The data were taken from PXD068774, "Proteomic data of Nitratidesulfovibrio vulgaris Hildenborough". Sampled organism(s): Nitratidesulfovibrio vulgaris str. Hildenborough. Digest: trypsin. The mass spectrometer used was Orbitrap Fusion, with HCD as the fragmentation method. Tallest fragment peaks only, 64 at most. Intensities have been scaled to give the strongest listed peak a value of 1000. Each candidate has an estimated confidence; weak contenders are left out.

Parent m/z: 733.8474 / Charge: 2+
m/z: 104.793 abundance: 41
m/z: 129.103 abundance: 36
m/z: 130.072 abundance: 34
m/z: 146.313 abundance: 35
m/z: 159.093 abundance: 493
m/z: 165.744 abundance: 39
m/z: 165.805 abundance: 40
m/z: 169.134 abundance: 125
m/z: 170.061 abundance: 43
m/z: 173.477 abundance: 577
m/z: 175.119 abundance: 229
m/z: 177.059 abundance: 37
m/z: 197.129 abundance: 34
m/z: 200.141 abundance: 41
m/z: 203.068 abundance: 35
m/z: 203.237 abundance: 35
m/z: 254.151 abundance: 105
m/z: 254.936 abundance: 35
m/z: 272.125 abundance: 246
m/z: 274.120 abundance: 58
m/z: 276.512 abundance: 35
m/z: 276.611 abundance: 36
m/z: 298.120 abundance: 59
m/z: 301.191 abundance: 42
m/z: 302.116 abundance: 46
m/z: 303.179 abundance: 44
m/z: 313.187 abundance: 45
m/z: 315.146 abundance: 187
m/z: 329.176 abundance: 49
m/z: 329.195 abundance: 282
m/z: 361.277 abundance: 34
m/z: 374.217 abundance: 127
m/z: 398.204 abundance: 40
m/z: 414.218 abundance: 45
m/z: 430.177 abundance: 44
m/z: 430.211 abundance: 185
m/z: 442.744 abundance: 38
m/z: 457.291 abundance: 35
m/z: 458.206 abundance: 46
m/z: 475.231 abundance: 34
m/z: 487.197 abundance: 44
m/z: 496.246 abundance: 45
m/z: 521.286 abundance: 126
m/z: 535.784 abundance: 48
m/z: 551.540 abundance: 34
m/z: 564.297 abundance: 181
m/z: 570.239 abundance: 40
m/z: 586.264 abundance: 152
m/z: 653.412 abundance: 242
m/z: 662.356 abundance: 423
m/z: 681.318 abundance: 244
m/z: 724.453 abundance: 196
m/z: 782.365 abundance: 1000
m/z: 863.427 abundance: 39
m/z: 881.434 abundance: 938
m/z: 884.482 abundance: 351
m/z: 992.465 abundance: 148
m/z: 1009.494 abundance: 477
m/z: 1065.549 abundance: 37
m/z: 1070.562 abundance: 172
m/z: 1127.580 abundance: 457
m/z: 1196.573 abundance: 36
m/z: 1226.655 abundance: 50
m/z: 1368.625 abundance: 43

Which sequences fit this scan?
VGDWQVTC(cam)FAQR [secure, 99%]

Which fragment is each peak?
129.103 [a2], 159.093 [immonium W], 175.119 [y1], 272.125 [b3], 274.120 [int DW-28], 302.116 [int DW], 303.179 [y2], 315.146 [int WQ], 374.217 [y3], 414.218 [int WQV], 430.177 [int DWQ], 430.211 [a4], 458.206 [b4], 487.197 [int GDWQ], 496.246 [y8-18^2], 521.286 [y4], 586.264 [b5], 681.318 [y5], 782.365 [y6], 863.427 [y7-18], 881.434 [y7], 992.465 [y8-17], 1009.494 [y8]
Looks chimeric with: GSPVGWC(cam)APVKPGR (2+, m/z 734.38): 329.195 [y3], 398.204 [b5], 457.291 [y4], 653.412 [y6], 724.453 [y7], 884.482 [y8], 1070.562 [y9], 1127.580 [y10], 1226.655 [y11]